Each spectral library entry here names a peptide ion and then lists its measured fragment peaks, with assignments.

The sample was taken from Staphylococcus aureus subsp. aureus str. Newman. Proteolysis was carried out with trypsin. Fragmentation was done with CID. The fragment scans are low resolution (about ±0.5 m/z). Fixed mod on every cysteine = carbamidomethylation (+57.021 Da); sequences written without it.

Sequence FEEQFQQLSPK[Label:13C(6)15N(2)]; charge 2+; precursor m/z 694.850
249.07 9 a2
252.15 22 y2
277.07 12 b2
338.26 6
339.21 46 y3
387.10 4
406.15 8 b3
452.35 9 y4
534.19 14 b4
547.65 4
548.36 4
556.77 13 y9 2+
559.55 4
562.38 4 y5-H2O
566.39 5
580.39 26 y5
621.51 9 y10 2+
636.39 4
637.63 7
643.32 4
646.50 4
656.61 4
658.85 4
659.69 8
662.61 4
663.72 4
664.44 4
668.37 9
670.27 4
672.48 4
676.72 27
677.39 16
681.30 12 b5
682.63 6
685.81 100 precursor-H2O 2+
708.50 24 y6
756.46 8
790.53 4
791.49 4 b6-H2O
802.07 17
809.48 7 b6
835.34 9
855.50 40 y7
888.74 7
891.88 5
892.66 7
904.60 6
905.60 4
919.40 6 b7-H2O
937.47 9 b7
945.67 6
982.59 5
983.61 29 y8
1032.74 8
1033.56 13 b8-NH3
1050.46 59 b8
1095.67 4 y9-NH3
1111.66 4
1112.62 32 y9
1119.45 13 b9-H2O
1120.57 7
1131.72 6
1137.61 35 b9
1170.75 8
Match confidence: very high, 99%